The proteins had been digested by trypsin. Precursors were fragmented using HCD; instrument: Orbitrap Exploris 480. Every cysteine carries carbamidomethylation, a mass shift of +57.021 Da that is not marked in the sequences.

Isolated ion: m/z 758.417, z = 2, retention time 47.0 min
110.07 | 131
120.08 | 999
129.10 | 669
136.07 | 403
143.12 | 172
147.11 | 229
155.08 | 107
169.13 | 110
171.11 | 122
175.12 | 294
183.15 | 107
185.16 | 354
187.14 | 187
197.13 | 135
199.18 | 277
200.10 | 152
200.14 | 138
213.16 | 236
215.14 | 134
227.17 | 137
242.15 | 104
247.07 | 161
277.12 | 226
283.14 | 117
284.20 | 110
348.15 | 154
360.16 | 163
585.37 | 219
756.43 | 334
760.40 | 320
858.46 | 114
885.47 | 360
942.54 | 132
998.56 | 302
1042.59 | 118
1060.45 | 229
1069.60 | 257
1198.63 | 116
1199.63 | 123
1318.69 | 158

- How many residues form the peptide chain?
  It contains 14 residues.

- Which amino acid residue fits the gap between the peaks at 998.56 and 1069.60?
  Gap of 71.04 observed, consistent with residue mass 71.04 for alanine (A).

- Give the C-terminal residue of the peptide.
  Arginine, R.

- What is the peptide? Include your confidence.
  GLFEALEGNPVTIR
Confidence: 90%

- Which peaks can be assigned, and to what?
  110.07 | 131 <?>
120.08 | 999 <imm F>
129.10 | 669 <?>
136.07 | 403 <?>
143.12 | 172 <a2>
147.11 | 229 <?>
155.08 | 107 <?>
169.13 | 110 <?>
171.11 | 122 <b2>
175.12 | 294 <y1>
183.15 | 107 <?>
185.16 | 354 <?>
187.14 | 187 <?>
197.13 | 135 <?>
199.18 | 277 <?>
200.10 | 152 <?>
200.14 | 138 <?>
213.16 | 236 <?>
215.14 | 134 <?>
227.17 | 137 <?>
242.15 | 104 <?>
247.07 | 161 <?>
277.12 | 226 <?>
283.14 | 117 <?>
284.20 | 110 <?>
348.15 | 154 <FEA internal>
360.16 | 163 <?>
585.37 | 219 <y5>
756.43 | 334 <y7>
760.40 | 320 <?>
858.46 | 114 <?>
885.47 | 360 <y8>
942.54 | 132 <?>
998.56 | 302 <y9>
1042.59 | 118 <?>
1060.45 | 229 <?>
1069.60 | 257 <y10>
1198.63 | 116 <y11>
1199.63 | 123 <y11 13C>
1318.69 | 158 <?>

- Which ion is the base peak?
  mz=120.08; ion=imm F; description=the immonium ion of phenylalanine